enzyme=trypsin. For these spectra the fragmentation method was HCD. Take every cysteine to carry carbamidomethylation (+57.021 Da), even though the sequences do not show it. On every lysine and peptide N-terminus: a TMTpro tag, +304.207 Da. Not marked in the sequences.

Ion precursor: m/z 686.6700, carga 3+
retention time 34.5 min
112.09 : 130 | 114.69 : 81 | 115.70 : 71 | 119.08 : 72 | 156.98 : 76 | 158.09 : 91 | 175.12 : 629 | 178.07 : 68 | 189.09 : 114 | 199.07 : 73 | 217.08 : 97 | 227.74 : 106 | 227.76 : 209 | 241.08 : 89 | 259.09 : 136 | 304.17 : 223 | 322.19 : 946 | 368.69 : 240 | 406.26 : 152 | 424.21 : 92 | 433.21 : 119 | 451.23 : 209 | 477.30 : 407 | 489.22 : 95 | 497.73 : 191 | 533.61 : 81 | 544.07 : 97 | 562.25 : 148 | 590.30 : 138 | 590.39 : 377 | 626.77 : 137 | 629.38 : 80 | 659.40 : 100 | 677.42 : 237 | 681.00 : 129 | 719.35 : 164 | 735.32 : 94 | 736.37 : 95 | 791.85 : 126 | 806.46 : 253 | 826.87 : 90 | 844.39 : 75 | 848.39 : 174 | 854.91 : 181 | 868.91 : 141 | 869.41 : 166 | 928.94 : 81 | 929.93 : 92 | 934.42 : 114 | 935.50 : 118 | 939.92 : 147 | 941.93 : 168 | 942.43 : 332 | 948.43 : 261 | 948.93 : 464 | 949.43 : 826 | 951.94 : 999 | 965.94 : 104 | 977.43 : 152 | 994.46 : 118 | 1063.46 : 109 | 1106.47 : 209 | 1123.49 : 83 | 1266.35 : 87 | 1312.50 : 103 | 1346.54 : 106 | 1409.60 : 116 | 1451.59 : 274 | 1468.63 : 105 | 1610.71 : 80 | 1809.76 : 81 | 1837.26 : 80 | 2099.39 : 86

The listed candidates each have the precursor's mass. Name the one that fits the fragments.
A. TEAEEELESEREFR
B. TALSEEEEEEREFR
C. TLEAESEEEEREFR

B, that is, TALSEEEEEEREFR. b and y ions matched: 9 for A, 21 for B and 15 for C.

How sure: 99%
Assignments:
ion	m/z
R-NH3 immonium	112.09
y1-NH3+	158.09
y1+	175.12
int(SE-CO)	189.09
int(SE-H2O)	199.07
int(SE)	217.08
int(EE-H2O)	241.08
int(EE)	259.09
y4++	304.17
y2+	322.19
y5++	368.69
b1+	406.26
y6-H2O++	424.21
y6++	433.21
y3+	451.23
b2+	477.30
y7-NH3++	489.22
y7++	497.73
y8++	562.25
y4-NH3+	590.30
b3+	590.39
y9++	626.77
b4-H2O+	659.40
b4+	677.42
precursor-NH3+++	681.00
y5-NH3+	719.35
y5+	736.37
b5+	806.46
y13++	826.87
y6-NH3+	848.39
b12++	868.91
b12++ M+1	869.41
b6+	935.50
y7-NH3+	977.43
y7+	994.46
y8-NH3+	1106.47
y8+	1123.49
y11-NH3+	1451.59
y11+	1468.63